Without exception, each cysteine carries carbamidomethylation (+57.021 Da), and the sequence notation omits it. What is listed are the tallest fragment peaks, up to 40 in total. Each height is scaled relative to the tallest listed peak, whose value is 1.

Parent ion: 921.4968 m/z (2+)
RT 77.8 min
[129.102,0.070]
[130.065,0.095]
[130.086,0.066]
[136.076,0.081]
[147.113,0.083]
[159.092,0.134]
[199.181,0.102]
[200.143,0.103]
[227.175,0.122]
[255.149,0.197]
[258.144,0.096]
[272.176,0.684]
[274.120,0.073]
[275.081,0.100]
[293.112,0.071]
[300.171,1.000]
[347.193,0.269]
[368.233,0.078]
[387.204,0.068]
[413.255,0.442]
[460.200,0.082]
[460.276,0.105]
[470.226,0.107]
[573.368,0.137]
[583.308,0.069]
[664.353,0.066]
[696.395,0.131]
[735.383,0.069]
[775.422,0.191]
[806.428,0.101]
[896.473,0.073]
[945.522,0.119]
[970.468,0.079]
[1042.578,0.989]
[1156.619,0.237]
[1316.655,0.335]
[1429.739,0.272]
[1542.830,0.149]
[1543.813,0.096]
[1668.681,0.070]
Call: WLLLCNPGLSDLIAEK
Match confidence: 0.99
Runners-up: none found
PTMs: only the fixed ones
Chemical formula: C84H136N20O24S
Calculated mass: 1840.9757 Da
Explained intensity: 79%
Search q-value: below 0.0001
Species: Drosophila melanogaster
Observed mass: 1840.979 Da
Residues the ladder does not order: W1-L2, G8-L9, S10-L12, A14-E15
Peak annotations: y1-H2O+ 129.102, y1-NH3+ 130.086, y1+ 147.113, immonium W 159.092, internal LL-CO 199.181, internal LL 227.175, y2-H2O+ 258.144, a2+ 272.176, internal LC 274.120, internal CN 275.081, b2+ 300.171, y3+ 347.193, internal LLC 387.204, b3+ 413.255, y4+ 460.276, internal PGLSD 470.226, internal PGLSDL 583.308, y7+ 775.422, y9+ 945.522, y10+ 1042.578, y11+ 1156.619, y12+ 1316.655, y13+ 1429.739, y14+ 1542.830

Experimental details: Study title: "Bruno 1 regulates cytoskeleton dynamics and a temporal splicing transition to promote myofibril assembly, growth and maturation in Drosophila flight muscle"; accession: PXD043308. Organism(s): Drosophila melanogaster. The digesting enzyme was trypsin. Peptides were fragmented with HCD and the spectra were recorded on Q Exactive HF.